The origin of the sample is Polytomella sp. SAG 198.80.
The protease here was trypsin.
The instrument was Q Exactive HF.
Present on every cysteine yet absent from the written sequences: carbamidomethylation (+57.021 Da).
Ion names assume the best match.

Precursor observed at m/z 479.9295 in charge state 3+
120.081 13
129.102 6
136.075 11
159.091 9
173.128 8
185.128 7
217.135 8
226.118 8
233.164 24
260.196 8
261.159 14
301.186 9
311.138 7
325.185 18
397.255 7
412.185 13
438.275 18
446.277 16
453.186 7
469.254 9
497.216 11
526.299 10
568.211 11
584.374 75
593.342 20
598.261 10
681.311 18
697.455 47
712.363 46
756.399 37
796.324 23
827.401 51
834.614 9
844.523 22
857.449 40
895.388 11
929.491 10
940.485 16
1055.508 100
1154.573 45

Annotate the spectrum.
260.20 -> y(2), 397.26 -> y(3), 526.30 -> y(4), 827.40 -> y(6), 940.49 -> y(7), 1055.51 -> y(8), 1154.57 -> y(9), 185.13 -> b(2), 129.10 -> y(1)-H2O, 453.19 -> internal WEH, 568.21 -> internal DWEH, 159.09 -> imm. W

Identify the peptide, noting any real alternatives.
IAVVDLDWEHIK
Reliability: very strong, 99%
Probable co-eluting peptide: VTYFWIK (2+, m/z 478.76): 446.28 -> y(3), 593.34 -> y(4), 756.40 -> y(5), 857.45 -> y(6)